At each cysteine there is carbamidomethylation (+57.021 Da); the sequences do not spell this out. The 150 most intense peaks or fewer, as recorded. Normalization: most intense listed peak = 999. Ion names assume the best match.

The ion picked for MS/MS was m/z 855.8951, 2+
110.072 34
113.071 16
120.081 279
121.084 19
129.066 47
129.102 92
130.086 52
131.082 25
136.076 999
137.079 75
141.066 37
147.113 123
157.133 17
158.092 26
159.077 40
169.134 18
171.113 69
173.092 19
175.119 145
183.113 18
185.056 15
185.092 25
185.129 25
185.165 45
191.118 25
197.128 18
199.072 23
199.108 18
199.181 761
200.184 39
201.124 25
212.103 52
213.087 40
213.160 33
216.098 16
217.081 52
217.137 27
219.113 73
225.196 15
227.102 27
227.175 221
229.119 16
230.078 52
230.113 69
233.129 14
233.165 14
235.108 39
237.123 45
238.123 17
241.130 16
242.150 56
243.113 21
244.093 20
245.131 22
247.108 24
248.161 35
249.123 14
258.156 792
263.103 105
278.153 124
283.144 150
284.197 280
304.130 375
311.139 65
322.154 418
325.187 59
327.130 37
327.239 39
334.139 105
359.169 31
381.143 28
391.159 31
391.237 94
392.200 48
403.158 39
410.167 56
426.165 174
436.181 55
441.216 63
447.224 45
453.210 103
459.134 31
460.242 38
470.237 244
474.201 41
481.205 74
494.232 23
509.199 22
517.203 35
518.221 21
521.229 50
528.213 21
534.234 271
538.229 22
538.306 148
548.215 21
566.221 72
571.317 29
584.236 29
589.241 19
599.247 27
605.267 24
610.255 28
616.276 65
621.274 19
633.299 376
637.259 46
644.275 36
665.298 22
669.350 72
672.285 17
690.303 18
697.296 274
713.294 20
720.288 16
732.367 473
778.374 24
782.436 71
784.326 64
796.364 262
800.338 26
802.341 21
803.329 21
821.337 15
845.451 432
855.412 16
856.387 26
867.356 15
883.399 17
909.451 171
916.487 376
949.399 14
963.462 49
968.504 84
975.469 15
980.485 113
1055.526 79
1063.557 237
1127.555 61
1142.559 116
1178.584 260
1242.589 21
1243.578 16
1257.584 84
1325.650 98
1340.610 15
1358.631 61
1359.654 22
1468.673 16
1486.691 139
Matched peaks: 175.12 -> y1 +R, 322.15 -> y2 +M(+15.99), 534.23 -> y4 +PD, 697.30 -> y5 +Y, 796.36 -> y6 +V, 909.45 -> y7 +I, 980.49 -> y8 +A, 1127.56 -> y9 +F, 1242.59 -> y10 +D, 159.08 -> b2 +GT, 584.24 -> b5 +YFD, 802.34 -> b7 +FA, 158.09 -> y1-NH3, 258.16 -> y2-CH4SO, 470.24 -> y4-CH4SO, 517.20 -> y4-NH3, 633.30 -> y5-CH4SO, 732.37 -> y6-CH4SO, 845.45 -> y7-CH4SO, 916.49 -> y8-CH4SO, 963.46 -> y8-NH3, 1063.56 -> y9-CH4SO, 1178.58 -> y10-CH4SO, 1325.65 -> y11-CH4SO, 141.07 -> b2-H2O, 304.13 -> b3-H2O, 566.22 -> b5-H2O, 713.29 -> b6-H2O, 784.33 -> b7-H2O, 131.08 -> a2, 284.20 -> int. AIV, 334.14 -> int. DFA, 426.17 -> int. YFD, 447.22 -> int. DFAI, 481.21 -> int. FDFA, 120.08 -> immonium F, 136.08 -> immonium Y, 121.08 -> immonium F iso1, 137.08 -> immonium Y iso1
Proposed peptides:
  GTYFDFAIVYPDM(+15.99)R (confidence 99%)
Elemental formula: C80H111N17O23S | Monoisotopic mass: 1709.7759 Da | Error: -0.2 ppm | Cleavages seen: 10 of 13 | Measured neutral mass: 1709.776 Da

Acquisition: Species in the dataset: Spodoptera frugiperda and Trichoplusia ni. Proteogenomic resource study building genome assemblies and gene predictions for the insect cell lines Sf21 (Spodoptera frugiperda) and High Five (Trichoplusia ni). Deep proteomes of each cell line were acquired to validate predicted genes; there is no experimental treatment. Sample conditions: strain: Sf21; material: cells; extract: tryptic peptides, high pH reversed-phase prefractionated; method: MaxQuant Andromeda peak list, HCD FTMS. Enzyme used for proteolysis: trypsin. These are deconvoluted peaks, so an ion of higher charge, the precursor included, can appear at its 1+ m/z.